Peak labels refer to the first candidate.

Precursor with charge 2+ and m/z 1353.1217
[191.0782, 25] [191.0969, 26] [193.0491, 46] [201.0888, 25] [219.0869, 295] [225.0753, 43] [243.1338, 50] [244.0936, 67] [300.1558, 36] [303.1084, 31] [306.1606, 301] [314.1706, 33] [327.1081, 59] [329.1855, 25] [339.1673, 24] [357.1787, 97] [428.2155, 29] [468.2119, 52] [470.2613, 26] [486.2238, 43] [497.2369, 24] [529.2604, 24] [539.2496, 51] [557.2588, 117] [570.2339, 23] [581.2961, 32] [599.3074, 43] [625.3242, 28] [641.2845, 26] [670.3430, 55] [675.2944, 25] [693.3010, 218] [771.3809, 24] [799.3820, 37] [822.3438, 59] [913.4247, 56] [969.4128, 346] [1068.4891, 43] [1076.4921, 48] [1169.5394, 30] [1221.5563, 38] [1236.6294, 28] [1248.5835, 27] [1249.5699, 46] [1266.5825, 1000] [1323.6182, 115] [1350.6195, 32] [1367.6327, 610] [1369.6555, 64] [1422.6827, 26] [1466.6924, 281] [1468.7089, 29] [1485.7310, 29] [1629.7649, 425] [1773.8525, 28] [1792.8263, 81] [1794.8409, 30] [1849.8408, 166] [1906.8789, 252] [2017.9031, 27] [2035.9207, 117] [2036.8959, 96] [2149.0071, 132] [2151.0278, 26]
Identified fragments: y_11 (1266.5825) | y_12 (1367.6327) | y_14 (1629.7649) | y_8 (969.4128) | y_2 (306.1606) | y_13 (1466.6924) | y_17 (1906.8789) | y_6 (693.3010) | y_16 (1849.8408) | y_19 (2149.0071) | b_6 (557.2588) | y_18 (2035.9207) | internal ELGG (357.1787) | y_15 (1792.8263) | internal GGE (244.0936) | y_7 (822.3438) | b_10 (913.4247) | b_7 (670.3430) | b_6-H2O (539.2496) | internal EL (243.1338) | b_11 (1076.4921) | y_9 (1068.4891) | b_12-H2O (1221.5563) | b_8 (799.3820) | internal ELG (300.1558) | b_3 (314.1706) | y_10 (1169.5394) | b_5 (428.2155) | y_11-H2O (1248.5835) | y_18-H2O (2017.9031) | b_2 (201.0888) | y_6-H2O (675.2944) | a_6 (529.2604)
Hits:
1) AELGGELEGGYYVTPTVFEGTNDMR [near certain, 99%]
Modified residues: none | Chemical formula: C118H177N29O42S | Theoretical neutral mass: 2704.2327 Da | Precursor error: -1.4 ppm | Bonds covered: 18 of 24 | Precursor neutral mass: 2704.229 Da

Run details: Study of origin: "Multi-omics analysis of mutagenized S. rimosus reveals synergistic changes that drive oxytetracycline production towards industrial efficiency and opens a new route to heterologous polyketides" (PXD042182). The sample under study is from Streptomyces rimosus subsp. rimosus. Recorded for this sample: material: cells. The sample was digested using trypsin. Mass spectrometer: Q Exactive HF. Charge deconvolution was applied to those fragments whose charge was readable.